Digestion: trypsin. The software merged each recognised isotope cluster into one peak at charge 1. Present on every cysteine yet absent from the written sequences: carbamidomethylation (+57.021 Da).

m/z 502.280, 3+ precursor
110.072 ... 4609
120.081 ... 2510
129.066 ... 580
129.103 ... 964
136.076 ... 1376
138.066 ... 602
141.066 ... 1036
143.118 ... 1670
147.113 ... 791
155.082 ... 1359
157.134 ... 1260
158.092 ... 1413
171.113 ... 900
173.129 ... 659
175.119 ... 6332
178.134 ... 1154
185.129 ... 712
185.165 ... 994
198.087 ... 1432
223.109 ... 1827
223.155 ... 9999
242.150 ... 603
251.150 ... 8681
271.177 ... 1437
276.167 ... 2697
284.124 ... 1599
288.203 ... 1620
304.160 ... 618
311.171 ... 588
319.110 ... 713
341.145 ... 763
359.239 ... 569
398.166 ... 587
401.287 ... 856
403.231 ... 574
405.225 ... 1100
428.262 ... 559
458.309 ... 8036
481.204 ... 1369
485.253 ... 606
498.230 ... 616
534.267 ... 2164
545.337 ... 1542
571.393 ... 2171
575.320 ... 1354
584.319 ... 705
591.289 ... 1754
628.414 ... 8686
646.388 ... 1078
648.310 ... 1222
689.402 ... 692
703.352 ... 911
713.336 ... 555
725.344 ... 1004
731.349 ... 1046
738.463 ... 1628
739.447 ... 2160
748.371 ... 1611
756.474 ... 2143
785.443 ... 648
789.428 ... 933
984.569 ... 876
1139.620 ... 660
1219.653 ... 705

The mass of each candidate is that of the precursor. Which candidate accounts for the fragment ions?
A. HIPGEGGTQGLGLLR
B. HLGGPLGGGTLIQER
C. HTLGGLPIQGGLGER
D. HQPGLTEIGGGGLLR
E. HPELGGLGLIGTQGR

Candidate A, HIPGEGGTQGLGLLR. b and y ions matched: 12 for A, 4 for B, 2 for C, 4 for D and 3 for E.

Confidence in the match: confident
Annotation: imm. H (110.072) | int GL-CO (143.118) | int PG (155.082) | y1-NH3 (158.092) | int GL (171.113) | y1 (175.119) | a2 (223.155) | b2 (251.150) | y2-NH3 (271.177) | int PGE (284.124) | y2 (288.203) | int PGEG (341.145) | int PGEGG (398.166) | y3 (401.287) | b4 (405.225) | y4 (458.309) | b5 (534.267) | y5 (571.393) | b6 (591.289) | y6 (628.414) | b7 (648.310) | b8-H2O (731.349) | y7-NH3 (739.447) | y7 (756.474) | y12-H2O (1139.620)